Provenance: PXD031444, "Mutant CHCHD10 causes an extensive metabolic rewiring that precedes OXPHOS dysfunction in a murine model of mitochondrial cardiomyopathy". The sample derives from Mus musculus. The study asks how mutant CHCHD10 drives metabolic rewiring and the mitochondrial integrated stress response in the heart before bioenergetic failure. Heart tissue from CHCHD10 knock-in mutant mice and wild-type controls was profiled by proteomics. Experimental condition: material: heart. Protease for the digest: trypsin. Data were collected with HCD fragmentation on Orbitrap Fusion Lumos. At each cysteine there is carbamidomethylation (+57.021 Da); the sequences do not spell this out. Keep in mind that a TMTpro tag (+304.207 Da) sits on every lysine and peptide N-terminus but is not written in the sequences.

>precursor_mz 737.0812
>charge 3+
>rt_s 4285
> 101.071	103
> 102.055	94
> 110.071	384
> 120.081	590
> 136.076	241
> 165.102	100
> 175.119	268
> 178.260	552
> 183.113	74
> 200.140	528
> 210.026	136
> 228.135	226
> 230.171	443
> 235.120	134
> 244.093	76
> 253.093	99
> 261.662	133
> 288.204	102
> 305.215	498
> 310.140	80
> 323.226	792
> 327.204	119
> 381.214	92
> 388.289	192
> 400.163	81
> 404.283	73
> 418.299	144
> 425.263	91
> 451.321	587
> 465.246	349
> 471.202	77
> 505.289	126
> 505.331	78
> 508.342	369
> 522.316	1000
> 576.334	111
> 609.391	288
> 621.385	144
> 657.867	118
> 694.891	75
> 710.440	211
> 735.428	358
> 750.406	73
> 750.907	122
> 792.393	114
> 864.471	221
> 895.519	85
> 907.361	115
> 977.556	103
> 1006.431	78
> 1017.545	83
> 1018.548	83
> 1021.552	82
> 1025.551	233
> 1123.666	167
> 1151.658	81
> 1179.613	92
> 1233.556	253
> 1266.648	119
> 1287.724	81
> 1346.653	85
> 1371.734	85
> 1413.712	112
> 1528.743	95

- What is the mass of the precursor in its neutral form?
  A neutral mass of 2208.222 Da follows from (m/z − 1.00728) × 3.

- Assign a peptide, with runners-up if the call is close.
  LREMFGLYGQTTGK
How sure: confident, 99%

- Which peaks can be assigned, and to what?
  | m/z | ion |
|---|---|
| 451.321 | y(1) +K |
| 508.342 | y(2) +G |
| 609.391 | y(3) +T |
| 710.440 | y(4) +T |
| 895.519 | y(6) +GQ |
| 418.299 | b(1) +L |
| 1151.658 | b(7) |
| 576.334 | b(7)(2+) |
| 657.867 | b(8)(2+) +Y |
| 1371.734 | b(9) +G |
| 750.406 | b(10)(2+) +Q |
| 1021.552 | b(6)-NH3 |
| 1123.666 | a(7) |
| 101.071 | Imm-Q |
| 102.055 | Imm-E |
| 120.081 | Imm-F |
| 136.076 | Imm-Y |
| 305.215 | tag ion |
| 750.907 | b(10)(2+) M+1 |

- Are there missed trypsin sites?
  1, after R2.

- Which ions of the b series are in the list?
  b1, b7, b8, b9 and b10.